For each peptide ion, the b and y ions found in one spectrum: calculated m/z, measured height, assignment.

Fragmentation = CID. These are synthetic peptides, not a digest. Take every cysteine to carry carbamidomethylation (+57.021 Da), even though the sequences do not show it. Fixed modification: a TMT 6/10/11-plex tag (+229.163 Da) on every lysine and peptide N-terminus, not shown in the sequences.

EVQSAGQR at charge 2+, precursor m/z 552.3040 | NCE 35
mz: 175.119 | height: 23 | assignment: y1
mz: 303.178 | height: 3 | assignment: y2
mz: 323.667 | height: 2 | assignment: y6^2
mz: 359.213 | height: 59 | assignment: b1
mz: 360.199 | height: 15 | assignment: y3
mz: 431.236 | height: 17 | assignment: y4
mz: 458.281 | height: 41 | assignment: b2
mz: 518.268 | height: 29 | assignment: y5
mz: 586.340 | height: 49 | assignment: b3
mz: 646.327 | height: 35 | assignment: y6
mz: 673.372 | height: 47 | assignment: b4
mz: 744.409 | height: 67 | assignment: b5
mz: 745.395 | height: 100 | assignment: y7
mz: 801.430 | height: 34 | assignment: b6
mz: 929.489 | height: 60 | assignment: b7

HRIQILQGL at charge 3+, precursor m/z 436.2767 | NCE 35
mz: 132.102 | height: 5 | assignment: y1
mz: 189.123 | height: 21 | assignment: y2
mz: 317.182 | height: 5 | assignment: y3
mz: 382.740 | height: 8 | assignment: b4^2
mz: 430.266 | height: 7 | assignment: y4
mz: 439.282 | height: 2 | assignment: b5^2
mz: 495.824 | height: 23 | assignment: b6^2
mz: 559.853 | height: 100 | assignment: b7^2
mz: 588.364 | height: 71 | assignment: b8^2

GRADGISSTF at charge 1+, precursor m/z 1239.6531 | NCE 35
mz: 443.293 | height: 6 | assignment: b2
mz: 514.330 | height: 4 | assignment: b3
mz: 611.304 | height: 2 | assignment: y6
mz: 629.357 | height: 100 | assignment: b4
mz: 686.378 | height: 3 | assignment: b5
mz: 799.462 | height: 3 | assignment: b6
mz: 886.494 | height: 2 | assignment: b7
mz: 953.469 | height: 2 | assignment: y9
mz: 973.526 | height: 3 | assignment: b8
mz: 1074.574 | height: 10 | assignment: b9

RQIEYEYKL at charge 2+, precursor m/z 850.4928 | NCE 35
mz: 386.271 | height: 13 | assignment: b1
mz: 489.360 | height: 12 | assignment: y2
mz: 514.330 | height: 4 | assignment: b2
mz: 627.414 | height: 8 | assignment: b3
mz: 652.423 | height: 42 | assignment: y3
mz: 756.457 | height: 50 | assignment: b4
mz: 781.466 | height: 10 | assignment: y4
mz: 784.945 | height: 100 | assignment: b8^2
mz: 919.520 | height: 8 | assignment: b5
mz: 944.529 | height: 48 | assignment: y5
mz: 1048.562 | height: 38 | assignment: b6
mz: 1073.572 | height: 12 | assignment: y6
mz: 1186.656 | height: 13 | assignment: y7
mz: 1211.626 | height: 10 | assignment: b7
mz: 1314.714 | height: 19 | assignment: y8

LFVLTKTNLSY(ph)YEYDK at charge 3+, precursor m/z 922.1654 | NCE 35
mz: 343.254 | height: 22 | assignment: b1
mz: 376.276 | height: 66 | assignment: y1
mz: 473.740 | height: 31 | assignment: y5^2
mz: 490.323 | height: 26 | assignment: b2
mz: 491.303 | height: 16 | assignment: y2
mz: 580.894 | height: 19 | assignment: b6^2
mz: 589.391 | height: 30 | assignment: b3
mz: 631.418 | height: 17 | assignment: b7^2
mz: 638.770 | height: 1 | assignment: y7^2
mz: 654.366 | height: 28 | assignment: y3
mz: 688.439 | height: 64 | assignment: b8^2
mz: 695.312 | height: 3 | assignment: y8^2
mz: 702.475 | height: 23 | assignment: b4
mz: 744.981 | height: 57 | assignment: b9^2
mz: 752.334 | height: 3 | assignment: y9^2
mz: 783.409 | height: 19 | assignment: y4
mz: 788.497 | height: 32 | assignment: b10^2
mz: 802.858 | height: 7 | assignment: y10^2
mz: 803.523 | height: 14 | assignment: b5
mz: 910.012 | height: 32 | assignment: b11^2
mz: 946.472 | height: 22 | assignment: y5
mz: 981.487 | height: 10 | assignment: y11^2
mz: 991.544 | height: 18 | assignment: b12^2
mz: 1032.011 | height: 15 | assignment: y12^2
mz: 1056.065 | height: 20 | assignment: b13^2
mz: 1088.553 | height: 28 | assignment: y13^2
mz: 1137.597 | height: 9 | assignment: b14^2
mz: 1138.087 | height: 30 | assignment: y14^2
mz: 1160.781 | height: 6 | assignment: b6
mz: 1189.502 | height: 14 | assignment: y6
mz: 1195.110 | height: 100 | assignment: b15^2
mz: 1211.621 | height: 35 | assignment: y15^2
mz: 1261.828 | height: 6 | assignment: b7
mz: 1276.534 | height: 23 | assignment: y7
mz: 1375.871 | height: 3 | assignment: b8
mz: 1389.618 | height: 12 | assignment: y8
mz: 1488.955 | height: 4 | assignment: b9
mz: 1503.661 | height: 6 | assignment: y9
mz: 1575.987 | height: 1 | assignment: b10
mz: 1604.708 | height: 7 | assignment: y10

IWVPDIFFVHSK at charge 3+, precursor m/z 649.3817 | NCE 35
mz: 300.687 | height: 30 | assignment: y3^2
mz: 343.254 | height: 6 | assignment: b1
mz: 350.221 | height: 8 | assignment: y4^2
mz: 376.276 | height: 25 | assignment: y1
mz: 423.755 | height: 12 | assignment: y5^2
mz: 463.308 | height: 100 | assignment: y2
mz: 497.290 | height: 8 | assignment: y6^2
mz: 529.334 | height: 5 | assignment: b2
mz: 553.832 | height: 60 | assignment: y7^2
mz: 600.367 | height: 96 | assignment: y3
mz: 628.402 | height: 29 | assignment: b3
mz: 659.871 | height: 11 | assignment: y9^2
mz: 699.435 | height: 27 | assignment: y4
mz: 709.406 | height: 4 | assignment: y10^2
mz: 742.419 | height: 31 | assignment: b10^2
mz: 785.935 | height: 21 | assignment: b11^2
mz: 802.445 | height: 9 | assignment: y11^2
mz: 840.482 | height: 63 | assignment: b5
mz: 846.503 | height: 13 | assignment: y5
mz: 953.566 | height: 49 | assignment: b6
mz: 993.572 | height: 3 | assignment: y6
mz: 1100.634 | height: 29 | assignment: b7
mz: 1247.703 | height: 14 | assignment: b8
mz: 1318.736 | height: 3 | assignment: y9
mz: 1346.771 | height: 22 | assignment: b9